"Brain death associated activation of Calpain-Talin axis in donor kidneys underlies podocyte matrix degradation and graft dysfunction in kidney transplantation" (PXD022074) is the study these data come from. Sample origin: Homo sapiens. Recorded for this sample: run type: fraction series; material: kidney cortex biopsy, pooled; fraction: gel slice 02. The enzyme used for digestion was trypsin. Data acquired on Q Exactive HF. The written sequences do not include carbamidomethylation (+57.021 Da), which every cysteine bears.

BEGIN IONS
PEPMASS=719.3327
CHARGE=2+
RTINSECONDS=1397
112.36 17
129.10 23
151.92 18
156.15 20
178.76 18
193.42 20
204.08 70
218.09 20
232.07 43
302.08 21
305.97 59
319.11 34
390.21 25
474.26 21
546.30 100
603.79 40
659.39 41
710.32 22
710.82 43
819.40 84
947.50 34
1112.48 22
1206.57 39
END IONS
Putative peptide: CASGDKCIGVTNR
Confidence: firm, 99%
Also possible: n/a
PTMs: only the fixed ones
Error: +0.6 ppm
Matched intensity: 71%
Bonds covered: 7 of 12
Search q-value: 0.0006
From protein: Low-density lipoprotein receptor-related protein 2 (LRP2, P98164)
Location: 1194-1206
Taxon: Homo sapiens
Precursor neutral mass: 1436.651 Da
Peak assignments:
a2: 204.08
b2: 232.07
b3: 319.11
y3: 390.21
y8^2: 474.26
y5: 546.30
y11^2: 603.79
y6: 659.39
prec-H2O^2: 710.32
prec-NH3^2: 710.82
y7: 819.40
y8: 947.50
y11: 1206.57